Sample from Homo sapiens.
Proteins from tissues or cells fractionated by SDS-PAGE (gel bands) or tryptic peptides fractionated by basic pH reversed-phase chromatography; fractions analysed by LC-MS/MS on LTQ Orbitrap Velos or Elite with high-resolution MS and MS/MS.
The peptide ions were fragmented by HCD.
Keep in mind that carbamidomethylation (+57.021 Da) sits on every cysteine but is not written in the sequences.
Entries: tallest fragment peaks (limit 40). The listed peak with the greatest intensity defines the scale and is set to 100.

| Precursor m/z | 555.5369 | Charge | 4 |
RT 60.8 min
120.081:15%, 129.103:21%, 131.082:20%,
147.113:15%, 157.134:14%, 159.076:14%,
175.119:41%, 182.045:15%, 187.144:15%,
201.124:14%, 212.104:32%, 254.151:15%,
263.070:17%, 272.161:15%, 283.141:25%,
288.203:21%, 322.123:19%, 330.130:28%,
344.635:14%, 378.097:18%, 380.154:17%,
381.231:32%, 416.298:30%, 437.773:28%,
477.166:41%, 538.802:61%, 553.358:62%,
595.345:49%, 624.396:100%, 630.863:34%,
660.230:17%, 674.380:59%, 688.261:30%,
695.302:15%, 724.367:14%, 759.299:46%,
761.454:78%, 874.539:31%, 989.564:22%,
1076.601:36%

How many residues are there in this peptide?
20 residues in total.

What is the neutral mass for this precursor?
The calculation (m/z − 1.00728) × 4 returns 2218.118 Da.

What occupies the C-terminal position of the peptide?
Arginine, written R.

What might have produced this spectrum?
VDDM(+15.99)PNALSALSDLHAHKLR
P(correct): 0.99
Runners-up: none in contention

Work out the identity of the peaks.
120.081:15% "?", 129.103:21% "?", 131.082:20% "internal SA-28",
147.113:15% "?", 157.134:14% "?", 159.076:14% "internal SA",
175.119:41% "y1", 182.045:15% "?", 187.144:15% "?",
201.124:14% "internal LS", 212.104:32% "internal PN", 254.151:15% "internal ALS-18",
263.070:17% "internal DM(+15.99)", 272.161:15% "internal ALS", 283.141:25% "internal PNA",
288.203:21% "y2", 322.123:19% "?", 330.130:28% "b3",
344.635:14% "?", 378.097:18% "internal DDM(+15.99)", 380.154:17% "?",
381.231:32% "y6^2+", 416.298:30% "y3", 437.773:28% "y7^2+",
477.166:41% "b4", 538.802:61% "y9^2+", 553.358:62% "y4",
595.345:49% "y10^2+", 624.396:100% "y5", 630.863:34% "y11^2+",
660.230:17% "?", 674.380:59% "y12^2+", 688.261:30% "b6",
695.302:15% "b7-64", 724.367:14% "?", 759.299:46% "b7",
761.454:78% "y6", 874.539:31% "y7", 989.564:22% "y8",
1076.601:36% "y9"

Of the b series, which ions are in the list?
b3, b4, b6 and b7.

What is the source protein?
Hemoglobin subunit alpha (HBA1, P69905), residues 74 to 93.

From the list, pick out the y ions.
y1, y2, y3, y4, y5, y6, y7, y8, y9, y10, y11 and y12.